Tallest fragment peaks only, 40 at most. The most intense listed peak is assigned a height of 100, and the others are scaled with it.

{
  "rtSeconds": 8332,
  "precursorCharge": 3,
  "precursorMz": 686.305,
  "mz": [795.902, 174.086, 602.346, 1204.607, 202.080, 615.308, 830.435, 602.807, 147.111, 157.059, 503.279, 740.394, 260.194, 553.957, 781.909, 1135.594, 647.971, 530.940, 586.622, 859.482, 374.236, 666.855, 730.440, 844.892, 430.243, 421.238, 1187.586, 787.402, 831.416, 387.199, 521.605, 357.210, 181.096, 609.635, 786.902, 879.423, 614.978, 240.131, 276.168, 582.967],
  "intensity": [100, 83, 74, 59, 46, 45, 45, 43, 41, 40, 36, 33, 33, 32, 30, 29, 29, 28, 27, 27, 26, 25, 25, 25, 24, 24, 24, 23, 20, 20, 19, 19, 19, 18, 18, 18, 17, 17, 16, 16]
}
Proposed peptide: NSPT(ph)FKS(ph)FEEKVENLK, 0.90; alternatively NS(ph)PTFKS(ph)FEEKVENLK, 0.05
Too few site-determining ions to place the modification firmly.
Intensity explained: 53%
Bonds covered: 9 of 15
Observed mass: 2055.893 Da
Fragment annotation, assuming the first:
m/z 147.111: y1
m/z 174.086: a2
m/z 202.080: b2
m/z 260.194: y2
m/z 276.168: internal FK
m/z 357.210: y3-NH3
m/z 374.236: y3
m/z 421.238: y7-H2O(2+)
m/z 430.243: y7(2+)
m/z 503.279: y4
m/z 602.346: y5
m/z 602.807: y10-H3PO4(2+)
m/z 666.855: y11-H3PO4(2+)
m/z 730.440: y6
m/z 740.394: y12-H3PO4(2+)
m/z 859.482: y7
m/z 879.423: y14-H3PO4(2+)
m/z 1135.594: y9
m/z 1204.607: y10-H3PO4

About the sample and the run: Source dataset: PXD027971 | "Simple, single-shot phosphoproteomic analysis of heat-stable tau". The study's record names Macaca mulatta and Rattus norvegicus. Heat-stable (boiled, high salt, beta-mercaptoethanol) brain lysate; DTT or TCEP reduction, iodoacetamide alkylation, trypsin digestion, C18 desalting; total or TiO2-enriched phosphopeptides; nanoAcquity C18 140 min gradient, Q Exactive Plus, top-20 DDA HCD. Cleaved with trypsin.